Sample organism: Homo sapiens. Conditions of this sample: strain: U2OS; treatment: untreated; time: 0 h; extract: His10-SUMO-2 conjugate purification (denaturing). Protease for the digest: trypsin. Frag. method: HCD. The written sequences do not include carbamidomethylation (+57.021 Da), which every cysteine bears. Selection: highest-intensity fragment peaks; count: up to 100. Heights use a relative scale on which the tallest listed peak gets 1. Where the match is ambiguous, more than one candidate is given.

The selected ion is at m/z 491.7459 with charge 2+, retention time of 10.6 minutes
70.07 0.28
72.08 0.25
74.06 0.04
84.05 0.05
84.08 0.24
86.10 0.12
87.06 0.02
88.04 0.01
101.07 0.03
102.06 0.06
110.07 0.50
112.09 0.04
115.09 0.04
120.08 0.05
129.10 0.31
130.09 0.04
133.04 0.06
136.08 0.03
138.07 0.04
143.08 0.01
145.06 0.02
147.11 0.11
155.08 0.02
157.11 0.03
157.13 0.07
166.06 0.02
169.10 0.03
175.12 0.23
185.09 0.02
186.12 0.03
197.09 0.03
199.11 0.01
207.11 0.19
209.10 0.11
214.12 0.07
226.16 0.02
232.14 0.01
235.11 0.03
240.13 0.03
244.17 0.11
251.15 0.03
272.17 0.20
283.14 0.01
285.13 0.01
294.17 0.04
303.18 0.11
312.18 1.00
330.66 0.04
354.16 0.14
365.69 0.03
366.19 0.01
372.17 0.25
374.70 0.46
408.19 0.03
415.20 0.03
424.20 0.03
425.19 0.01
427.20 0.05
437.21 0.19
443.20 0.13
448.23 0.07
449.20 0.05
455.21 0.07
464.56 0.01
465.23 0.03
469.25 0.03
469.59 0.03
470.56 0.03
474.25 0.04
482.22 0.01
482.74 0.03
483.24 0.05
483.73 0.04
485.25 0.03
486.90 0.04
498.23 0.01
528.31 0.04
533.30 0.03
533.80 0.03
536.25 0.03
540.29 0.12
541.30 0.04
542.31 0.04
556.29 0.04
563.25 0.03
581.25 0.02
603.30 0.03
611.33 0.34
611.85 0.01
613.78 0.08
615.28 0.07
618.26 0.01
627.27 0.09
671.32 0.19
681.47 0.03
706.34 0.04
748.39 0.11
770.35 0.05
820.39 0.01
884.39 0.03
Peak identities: 175.12 -> y1 +R, 312.18 -> y2 +H, 427.20 -> y3 +D, 540.29 -> y4 +I, 611.33 -> y5 +A, 748.39 -> y6 +H, 374.70 -> y6^2, 448.23 -> y7^2 +F, 235.11 -> b2 +SF, 372.17 -> b3 +H, 443.20 -> b4 +A, 556.29 -> b5 +I, 671.32 -> b6 +D, 157.11 -> y1-H2O, 294.17 -> y2-H2O, 365.69 -> y6-H2O^2, 366.19 -> y6-NH3^2, 354.16 -> b3-H2O, 425.19 -> b4-H2O, 207.11 -> a2, 482.74 -> parent-H2O^2, 209.10 -> internal-HA, 285.13 -> internal-FH, 437.21 -> internal-HAID, 86.10 -> Imm-L/I, 88.04 -> Imm-D, 110.07 -> Imm-H, 112.09 -> Imm-R-NH3, 120.08 -> Imm-F
Possible peptides:
#1 SFHAIDHR | 99%
Elemental formula: C43H63N15O12 | Calculated mass: 981.4781 Da | Error: -0.8 ppm | Explained intensity: 54% | Bonds covered: 7 of 7 | Source protein: Zinc finger and BTB domain-containing protein 38 (ZBTB38, Q8NAP3) | Protein's organism: Homo sapiens | Precursor neutral mass: 981.477 Da | Order not shown by the fragments: none